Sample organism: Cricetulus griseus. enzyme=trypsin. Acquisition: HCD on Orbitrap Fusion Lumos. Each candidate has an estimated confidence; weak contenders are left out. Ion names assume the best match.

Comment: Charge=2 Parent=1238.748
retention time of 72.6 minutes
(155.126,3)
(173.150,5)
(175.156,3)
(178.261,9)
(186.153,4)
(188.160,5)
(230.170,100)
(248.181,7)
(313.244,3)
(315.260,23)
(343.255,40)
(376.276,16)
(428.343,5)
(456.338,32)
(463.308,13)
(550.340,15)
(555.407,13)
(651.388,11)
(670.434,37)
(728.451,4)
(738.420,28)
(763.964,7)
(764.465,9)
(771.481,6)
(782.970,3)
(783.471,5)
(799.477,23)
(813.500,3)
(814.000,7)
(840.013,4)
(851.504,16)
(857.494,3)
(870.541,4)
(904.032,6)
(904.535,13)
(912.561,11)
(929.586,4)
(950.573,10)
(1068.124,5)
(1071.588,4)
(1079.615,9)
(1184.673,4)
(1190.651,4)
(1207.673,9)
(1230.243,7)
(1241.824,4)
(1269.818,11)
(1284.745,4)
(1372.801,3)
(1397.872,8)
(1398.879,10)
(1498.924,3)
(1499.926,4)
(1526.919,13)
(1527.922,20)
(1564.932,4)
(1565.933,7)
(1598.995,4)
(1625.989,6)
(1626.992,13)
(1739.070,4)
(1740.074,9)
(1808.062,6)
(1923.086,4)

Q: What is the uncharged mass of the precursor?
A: Neutral mass = 2 × (m/z − 1.00728) = 2475.481 Da.

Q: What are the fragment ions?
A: 230.170 -> whole tag, 315.260 -> a1, 343.255 -> b1, 376.276 -> y1, 428.343 -> a2, 456.338 -> b2, 463.308 -> y2, 550.340 -> y3, 555.407 -> b3, 651.388 -> y4, 670.434 -> b4, 728.451 -> int(ELK(tmt)Q), 738.420 -> y5, 763.964 -> b9 2+, 764.465 -> b9 2+ isotope, 771.481 -> a5, 782.970 -> y10 2+, 783.471 -> y10 2+ isotope, 799.477 -> b5, 813.500 -> b10 2+, 814.000 -> b10 2+ isotope, 851.504 -> y6, 904.032 -> y12 2+, 912.561 -> b6, 950.573 -> y7, 1079.615 -> y8, 1190.651 -> y9-NH3, 1207.673 -> y9, 1230.243 -> precursor-NH3 2+, 1241.824 -> a7, 1269.818 -> b7, 1397.872 -> b8, 1398.879 -> b8 isotope, 1498.924 -> a9, 1499.926 -> a9 isotope, 1526.919 -> b9, 1527.922 -> b9 isotope, 1564.932 -> y10, 1565.933 -> y10 isotope, 1625.989 -> b10, 1626.992 -> b10 isotope, 1739.070 -> b11

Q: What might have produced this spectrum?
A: (tmt)-IIVDELK(tmt)QEVISTSSK(tmt)
Chance of being right: 99%

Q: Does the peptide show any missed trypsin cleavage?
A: 1, on the C-terminal side of K7.

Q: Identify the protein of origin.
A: Small ribosomal subunit protein RACK1 (Rack1, A0A8C2MBB0), residues 265 to 280; it is shared, with other genes numbering 1.

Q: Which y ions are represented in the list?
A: y1, y2, y3, y4, y5, y6, y7, y8, y9, y10 and y12.